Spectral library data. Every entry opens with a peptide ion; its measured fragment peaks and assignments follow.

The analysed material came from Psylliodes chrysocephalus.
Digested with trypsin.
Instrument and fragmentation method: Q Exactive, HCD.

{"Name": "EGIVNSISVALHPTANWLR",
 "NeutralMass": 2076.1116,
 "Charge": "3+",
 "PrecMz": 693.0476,
 "m_z": [143.118,147.113,159.092,169.061,171.113,173.128,175.120,185.165,187.071,199.107,201.123,202.083,211.108,214.118,227.103,228.134,248.139,254.150,258.147,272.160,282.144,283.140,294.181,297.155,298.139,300.155,301.153,305.116,315.165,322.185,344.120,351.203,353.218,357.176,369.212,371.228,374.172,381.212,384.187,395.193,429.237,440.250,449.292,457.202,480.292,483.255,484.231,488.757,497.765,506.224,508.292,512.740,523.254,525.265,549.303,554.297,555.282,564.282,572.304,582.286,583.277,589.827,637.295,639.369,639.859,659.359,682.875,683.815,684.322,708.403,709.336,739.419,750.379,751.372,760.406,774.416,782.934,822.441,830.941,831.442,831.932,839.956,849.448,857.463,880.977,889.491,895.414,897.572,920.485,994.523,1010.439,1024.475,1042.482,1069.514,1090.596,1107.610,1109.516,1177.614,1178.638,1364.742],
 "relInt": [0.12,0.05,0.06,0.12,0.09,0.06,0.07,0.08,0.32,0.05,0.06,0.08,0.09,0.08,0.13,0.25,0.05,0.19,0.09,0.09,0.10,0.06,0.13,0.05,0.06,0.35,0.09,0.04,0.08,0.05,0.06,0.04,0.14,0.13,0.07,0.08,0.08,0.08,0.05,0.09,0.05,0.05,0.04,0.05,0.05,0.06,0.05,0.05,0.18,0.04,0.07,0.04,0.07,0.12,0.09,0.06,0.05,0.05,0.05,0.05,0.05,0.09,0.22,0.07,0.06,0.05,0.39,0.07,0.07,0.04,0.06,0.17,0.31,0.25,0.04,0.04,0.27,0.06,0.05,0.15,0.07,0.36,0.24,1.00,0.04,0.25,0.07,0.06,0.33,0.40,0.07,0.06,0.14,0.04,0.07,0.15,0.05,0.04,0.22,0.12],
 "ion": ["int(GI-CO)","","W immonium","b2-H2O","int(GI)","int(SI-CO)","y1","","b2","int(PT)","int(SI)","int(NS)","","int(VN)","","","","","int(SVA)","a3","b3-H2O","int(VNS-H2O)","","int(NSI-H2O)","","b3","int(VNS)","","int(NSI)","int(ALH)","","","","","","int(ISVA)","","b4-H2O","int(PTAN)","","y7^2+","","","","","","","y8-H2O^2+","y8^2+","","","","","","","","","","","b6-H2O","b6-NH3","y10^2+","","","","y5","y12^2+","","","","","y13^2+","","","y6","y14-NH3^2+","y14^2+","","y15-H2O^2+","y15-NH3^2+","","y15^2+","","y7","y16-NH3^2+","y16^2+","","","","y8","","","","","","y9","","","y10","y12"]}
Match confidence: 99%

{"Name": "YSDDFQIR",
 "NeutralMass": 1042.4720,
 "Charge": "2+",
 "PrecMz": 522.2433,
 "m_z": [84.081,86.097,86.103,91.055,97.820,101.071,104.054,110.072,119.049,120.081,129.102,130.086,136.076,144.081,147.113,157.133,159.077,175.119,178.086,183.113,185.128,185.166,200.139,203.066,211.108,223.108,228.134,233.093,235.144,242.150,251.102,254.149,260.197,263.140,272.108,272.162,288.202,318.094,320.160,348.119,366.128,385.190,399.233,407.737,408.238,416.261,448.230,563.330,588.313,631.338,674.366,678.356,718.417,788.428,793.383,814.466,815.468,859.461,862.403,880.416,890.401,912.471,930.491],
 "relInt": [0.04,0.31,0.01,0.02,0.01,0.02,0.04,0.02,0.03,0.07,0.07,0.02,1.00,0.03,0.07,0.03,0.01,0.10,0.08,0.06,0.06,0.03,0.04,0.01,0.04,0.28,0.09,0.02,0.04,0.02,0.11,0.06,0.03,0.03,0.04,0.01,0.04,0.02,0.03,0.02,0.01,0.10,0.02,0.05,0.19,0.05,0.01,0.13,0.02,0.07,0.06,0.12,0.03,0.02,0.22,0.03,0.11,0.03,0.02,0.25,0.02,0.02,0.02],
 "ion": ["","L/I immonium","","","","Q immonium","","","","F immonium","","","Y immonium","","","","","y1","","","","","","int(SD)","","a2","","b2-H2O","","int(QI)","b2","","","","","","y2","int(SDD)","","b3-H2O","b3","","y3-NH3","","","y3","","y4","","","","y5","","","y6","","","","y7-H2O","y7","","",""]}
Match confidence: 99%

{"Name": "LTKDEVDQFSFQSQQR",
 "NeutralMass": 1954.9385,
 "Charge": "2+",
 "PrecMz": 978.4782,
 "m_z": [149.696,175.120,187.144,215.139,230.150,244.130,263.139,267.117,272.172,303.178,305.112,344.145,345.180,355.165,423.261,431.236,458.259,472.242,474.219,518.271,537.266,555.274,569.295,573.291,587.303,619.315,635.209,642.380,646.323,647.336,650.362,651.353,658.381,668.361,686.372,762.453,765.420,793.391,801.397,862.399,871.411,880.426,913.422,921.931,929.458,957.482,960.428,960.950,961.484,968.953,969.482,969.965,985.495,991.480,1027.496,1058.521,1076.525,1138.523,1155.549,1236.613,1253.554,1270.581,1369.644,1370.666,1438.691,1498.684,1574.574,1613.713,1614.761,1741.813],
 "relInt": [0.04,0.28,0.05,0.05,0.24,0.05,0.05,0.04,0.20,0.13,0.04,0.04,0.04,0.05,0.04,0.08,0.32,0.17,0.04,0.42,0.05,0.05,0.05,0.07,0.28,0.05,0.04,0.05,0.29,0.05,0.05,0.06,0.05,0.15,0.32,0.07,0.04,0.30,0.28,0.14,0.83,0.88,0.07,0.40,0.15,0.05,0.04,0.04,0.08,0.04,0.29,0.49,0.04,0.14,0.65,0.05,0.19,0.17,0.68,0.04,0.06,1.00,0.40,0.17,0.05,0.31,0.06,0.56,0.29,0.04],
 "ion": ["","y1","a2","b2","int(TK)","int(KD)","","","","y2","","int(DEV)","","","","y3","b4","int(KDEV)","int(TKDE)","y4","","","b5-H2O","","b5","","","","y5","","","","a6","b6-H2O","b6","","","y6","b7","y14-H2O^2+","y14^2+","y7","y15-NH3^2+","y15^2+","b8","","","","","","precursor-H2O^2+","precursor-NH3^2+","","","y8","b9-H2O","b9","y9-NH3","y9","","y10-NH3","y10","y11","","b12","y12","","y13","","y14"]}
Match confidence: 99%

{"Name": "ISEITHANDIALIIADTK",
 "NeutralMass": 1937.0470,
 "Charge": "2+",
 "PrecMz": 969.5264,
 "m_z": [136.076,147.113,175.119,199.181,201.105,201.124,215.140,217.081,223.108,227.176,229.101,230.150,233.164,239.114,243.135,248.160,251.102,261.160,272.171,284.123,300.155,302.135,305.100,312.155,330.165,363.188,374.244,380.145,399.186,413.203,415.256,431.215,434.225,443.248,457.210,475.222,497.286,526.289,527.282,544.300,547.309,568.323,583.297,600.336,639.837,640.347,649.837,653.363,660.395,663.349,681.359,689.361,696.377,697.886,706.379,734.407,748.411,752.396,773.475,794.416,802.446,804.956,826.389,844.516,858.359,866.438,869.476,901.506,908.464,912.996,913.485,957.594,960.526,981.464,1072.631,1086.590,1094.537,1147.591,1165.587,1186.670,1195.586,1220.618,1257.704,1278.670,1284.608,1285.101,1298.671,1310.602,1370.750,1371.680,1391.757,1394.764,1423.688,1467.802,1495.821,1504.840,1575.872,1651.781,1690.878,1691.904],
 "relInt": [0.12,0.23,0.12,0.08,0.09,0.08,0.10,0.09,0.29,0.05,0.14,0.15,0.24,0.13,0.08,0.94,0.28,0.39,0.05,0.08,0.09,0.08,0.07,0.29,0.35,0.33,0.13,0.50,0.11,0.11,0.10,0.09,0.65,0.08,0.16,0.15,0.20,0.12,0.05,0.11,0.72,0.10,0.24,0.05,0.21,0.16,0.26,0.13,0.31,0.13,0.27,0.23,0.09,0.47,0.09,1.00,0.38,0.32,0.13,0.23,0.15,0.15,0.32,0.21,0.07,0.10,0.12,0.10,0.15,0.10,0.14,0.16,0.33,0.30,0.11,0.12,0.34,0.05,0.38,0.41,0.10,0.17,0.53,0.56,0.05,0.09,0.49,0.12,0.05,0.05,0.45,0.38,0.09,0.26,0.23,0.21,0.09,0.13,0.23,0.20],
 "ion": ["","y1","","int(LI-CO)","","b2","int(IT)","int(SE)","","int(LI)","","y2-H2O","","int(TH)","int(EI)","y2","","","","","int(DIA)","","","b3-H2O","b3","y3","","","","","a4","int(SEIT)","y4","b4","","","","b5-H2O","","b5","y5","","b11^2+","","b12^2+","","","a6","y6","b6-H2O","b6","","b13^2+","y13^2+","","","y14^2+","b7","y7","","","y15^2+","","y8","","b8","y16^2+","","","y17^2+","","y9","precursor-H2O^2+","b9","y10","","b10","b11-H2O","b11","y11","","","y12","b12","","","","","","","b13","y13","","","y14","b14","b15","","",""]}
Match confidence: 99%

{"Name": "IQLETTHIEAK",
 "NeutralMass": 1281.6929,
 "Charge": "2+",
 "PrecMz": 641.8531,
 "m_z": [96.405,101.071,110.071,118.870,120.080,129.102,130.086,131.118,136.076,147.000,147.112,150.727,175.118,187.144,200.138,208.096,213.159,214.154,215.138,218.150,225.123,242.150,244.165,249.160,251.150,311.137,317.217,326.245,329.181,331.233,338.858,347.191,355.234,382.175,383.326,424.223,460.278,476.173,503.219,521.279,551.271,553.517,554.302,576.303,576.800,582.284,585.311,585.779,597.339,598.326,601.274,623.787,624.333,632.305,632.798,633.318,695.370,698.384,699.377,711.340,799.437,800.423,824.414,895.442,910.450,928.478,929.467,933.378,1006.475,1041.557,1065.538,1136.546,1152.586,1192.091],
 "relInt": [0.02,0.04,0.05,0.03,0.06,0.22,0.04,0.36,0.04,0.03,0.18,0.03,0.11,0.04,0.03,0.04,0.11,0.13,0.05,0.39,0.27,1.00,0.05,0.03,0.06,0.10,0.06,0.18,0.04,0.10,0.03,0.04,0.09,0.12,0.03,0.05,0.05,0.03,0.05,0.06,0.03,0.03,0.03,0.23,0.34,0.05,0.06,0.06,0.09,0.04,0.03,0.03,0.13,0.15,0.17,0.05,0.06,0.10,0.04,0.03,0.21,0.05,0.11,0.04,0.03,0.27,0.12,0.03,0.03,0.76,0.03,0.03,0.03,0.03],
 "ion": ["","Q immonium","H immonium","","","y1-H2O","y1-NH3","","","","y1","","","","y2-H2O","","","a2","","y2","b2-NH3","b2","","","int(HI)","","","","y3-H2O","","","y3","b3","","","","y4","","","y9^2+","","","","y10-H2O^2+","y10-NH3^2+","","y10^2+","","y5","","","","","","","","","y6","","","y7","","","","y8-H2O","y8","","","","y9","b9","","y10-NH3",""]}
Match confidence: 99%